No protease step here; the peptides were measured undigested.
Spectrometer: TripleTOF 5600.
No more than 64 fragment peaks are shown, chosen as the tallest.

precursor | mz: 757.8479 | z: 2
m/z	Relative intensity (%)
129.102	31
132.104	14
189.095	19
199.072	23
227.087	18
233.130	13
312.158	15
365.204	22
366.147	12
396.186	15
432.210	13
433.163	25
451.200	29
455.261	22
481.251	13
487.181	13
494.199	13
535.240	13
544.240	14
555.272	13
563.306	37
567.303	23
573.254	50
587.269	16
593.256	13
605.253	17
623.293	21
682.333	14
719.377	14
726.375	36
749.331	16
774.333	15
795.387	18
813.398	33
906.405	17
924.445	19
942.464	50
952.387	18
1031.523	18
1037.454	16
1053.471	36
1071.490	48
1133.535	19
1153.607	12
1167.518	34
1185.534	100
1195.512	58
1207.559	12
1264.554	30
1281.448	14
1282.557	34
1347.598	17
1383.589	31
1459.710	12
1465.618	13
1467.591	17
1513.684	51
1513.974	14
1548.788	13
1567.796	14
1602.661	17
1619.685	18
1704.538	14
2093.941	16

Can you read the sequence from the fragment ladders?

The precursor, m/z 757.8479 with charge state 2+, has neutral mass 1513.681 Da.

The y-ion series, read from the C-terminus, with a start of 19.018 (water plus a proton):
y1 132.104: +113.086 = L/I
y 563.306: +431.202 = a gap of unknown composition
y 726.375: +163.069 = Y
y 813.398: +87.023 = S
y 1071.490: +258.092 = a mass that would fit E + E
y 1185.534: +114.044 = N
Mass difference, last y ion to MH+: 329.15 = a gap of unknown composition

b series, N-terminal end first, starting from the mass of a proton (1.007):
b 573.254: +572.247 = a gap of unknown composition
b 952.387: +379.133 = a gap of unknown composition
b 1195.512: +243.125 = a gap, perhaps D + K, or R + S
b 1282.557: +87.045 = S
b 1383.589: +101.032 = T
Mass difference, last b ion to MH+ minus H2O: 113.09 = L/I

Across the two ladders, b 573.254 to the complement of y 1071.490: 129.05 = E
Across the two ladders, b 573.254 to the complement of y 813.398: 129.04 = E

So far the sequence reads {329.15}NEESY{243.125}STL, with masses in place of the unread parts. I and L are not distinguished.

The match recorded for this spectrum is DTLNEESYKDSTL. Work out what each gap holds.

Gap 329.15 -> DTL (329.159)
Gap 243.125 -> KD (243.122)
The whole peptide comes to 1513.678 Da, against 1513.681 measured.

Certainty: high
Peak assignments: 132.104 y1, 563.306 y5, 726.375 y6, 813.398 y7, 1071.490 y9, 1185.534 y10, 593.256 y10^2, 573.254 b5, 952.387 b8, 1195.512 b10, 1282.557 b11, 1383.589 b12, 795.387 y7-H2O, 924.445 y8-H2O, 1053.471 y9-H2O, 1167.518 y10-H2O, 199.072 b2-H2O, 312.158 b3-H2O, 1264.554 b11-H2O, 749.331 p-NH3^2, 432.210 internal KDST